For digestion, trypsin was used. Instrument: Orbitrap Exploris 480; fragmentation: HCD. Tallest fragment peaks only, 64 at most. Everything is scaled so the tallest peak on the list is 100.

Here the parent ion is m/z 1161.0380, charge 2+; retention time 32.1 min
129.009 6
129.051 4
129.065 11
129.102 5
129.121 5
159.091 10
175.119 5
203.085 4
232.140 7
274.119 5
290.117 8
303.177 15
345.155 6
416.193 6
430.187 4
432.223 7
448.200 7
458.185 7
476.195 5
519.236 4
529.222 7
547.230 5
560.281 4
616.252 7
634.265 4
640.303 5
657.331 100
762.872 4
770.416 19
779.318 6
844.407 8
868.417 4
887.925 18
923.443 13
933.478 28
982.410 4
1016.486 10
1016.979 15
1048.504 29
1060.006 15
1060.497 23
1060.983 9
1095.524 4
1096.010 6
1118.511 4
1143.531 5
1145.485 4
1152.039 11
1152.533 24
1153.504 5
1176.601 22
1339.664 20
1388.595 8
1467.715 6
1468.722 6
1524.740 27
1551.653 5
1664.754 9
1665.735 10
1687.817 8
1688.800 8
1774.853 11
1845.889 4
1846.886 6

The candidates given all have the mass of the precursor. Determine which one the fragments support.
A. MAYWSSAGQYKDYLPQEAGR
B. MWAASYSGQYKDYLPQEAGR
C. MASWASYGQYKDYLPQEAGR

C: MASWASYGQYKDYLPQEAGR.

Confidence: high
Peaks accounted for: 175.119 is y1, 232.140 is y2, 303.177 is y3, 432.223 is y4, 560.281 is y5, 657.331 is y6, 770.416 is y7, 933.478 is y8, 1048.504 is y9, 1176.601 is y10, 1339.664 is y11, 1467.715 is y12, 1524.740 is y13, 762.872 is y13^2, 1687.817 is y14, 844.407 is y14^2, 1774.853 is y15, 887.925 is y15^2, 1845.889 is y16, 923.443 is y16^2, 1016.486 is y17^2, 1060.006 is y18^2, 1095.524 is y19^2, 203.085 is b2, 290.117 is b3, 476.195 is b4, 547.230 is b5, 634.265 is b6, 982.410 is b9, 1145.485 is b10, 1388.595 is b12, 1551.653 is b13, 1664.754 is b14, 640.303 is y6-17, 458.185 is b4-18, 529.222 is b5-18, 616.252 is b6-18, 779.318 is b7-18, 448.200 is a4, 519.236 is a5, 1152.039 is p-18^2, 1152.533 is p-17^2, 129.065 is internal-AG, 274.119 is internal-SW, 345.155 is internal-ASW, 416.193 is internal-ASWA, 159.091 is imm. W, 1016.979 is y17^2 iso1, 1468.722 is y12 iso1, 1846.886 is y16 iso1